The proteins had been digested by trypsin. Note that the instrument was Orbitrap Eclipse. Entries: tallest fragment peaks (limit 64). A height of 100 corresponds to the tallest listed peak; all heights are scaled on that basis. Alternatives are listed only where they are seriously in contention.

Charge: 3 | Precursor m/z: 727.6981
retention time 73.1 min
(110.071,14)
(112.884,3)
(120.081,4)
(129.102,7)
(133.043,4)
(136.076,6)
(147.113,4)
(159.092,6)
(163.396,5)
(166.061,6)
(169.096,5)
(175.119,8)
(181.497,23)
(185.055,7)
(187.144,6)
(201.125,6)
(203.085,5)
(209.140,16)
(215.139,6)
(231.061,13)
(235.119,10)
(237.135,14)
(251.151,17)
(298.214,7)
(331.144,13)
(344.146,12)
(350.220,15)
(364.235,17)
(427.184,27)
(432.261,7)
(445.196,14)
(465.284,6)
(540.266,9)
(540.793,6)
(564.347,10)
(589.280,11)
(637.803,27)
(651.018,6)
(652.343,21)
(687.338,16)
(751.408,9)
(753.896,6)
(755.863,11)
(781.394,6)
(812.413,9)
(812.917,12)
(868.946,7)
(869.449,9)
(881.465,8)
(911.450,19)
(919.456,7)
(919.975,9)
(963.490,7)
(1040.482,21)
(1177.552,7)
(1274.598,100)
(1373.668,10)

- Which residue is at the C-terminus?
  R = arginine.

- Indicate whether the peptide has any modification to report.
  Yes, it carries carbamidomethylation on C12.

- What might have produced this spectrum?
  DDLTIIHVPHEC[Carbamidomethyl]VGYVTGR (99%)

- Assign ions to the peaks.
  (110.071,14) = imm. H
(112.884,3) = ?
(120.081,4) = ?
(129.102,7) = ?
(133.043,4) = imm. C(cam)
(136.076,6) = imm. Y
(147.113,4) = ?
(159.092,6) = ?
(163.396,5) = ?
(166.061,6) = ?
(169.096,5) = ?
(175.119,8) = y1
(181.497,23) = ?
(185.055,7) = ?
(187.144,6) = internal LT-CO
(201.125,6) = internal VT
(203.085,5) = ?
(209.140,16) = internal HV-CO
(215.139,6) = internal LT
(231.061,13) = b2
(235.119,10) = internal PH
(237.135,14) = internal HV
(251.151,17) = internal IH
(298.214,7) = ?
(331.144,13) = ?
(344.146,12) = b3
(350.220,15) = internal IHV
(364.235,17) = internal IIH
(427.184,27) = b4-H2O
(432.261,7) = y4
(445.196,14) = b4
(465.284,6) = internal TIIH
(540.266,9) = b5-H2O
(540.793,6) = ?
(564.347,10) = ?
(589.280,11) = y10(2+)
(637.803,27) = y11(2+)
(651.018,6) = y17(3+)
(652.343,21) = y6
(687.338,16) = y12(2+)
(751.408,9) = y7
(753.896,6) = ?
(755.863,11) = y13(2+)
(781.394,6) = ?
(812.413,9) = y14(2+)
(812.917,12) = y14(2+) 13C
(868.946,7) = y15(2+)
(869.449,9) = y15(2+) 13C
(881.465,8) = ?
(911.450,19) = y8
(919.456,7) = y16(2+)
(919.975,9) = ?
(963.490,7) = ?
(1040.482,21) = y9
(1177.552,7) = y10
(1274.598,100) = y11
(1373.668,10) = y12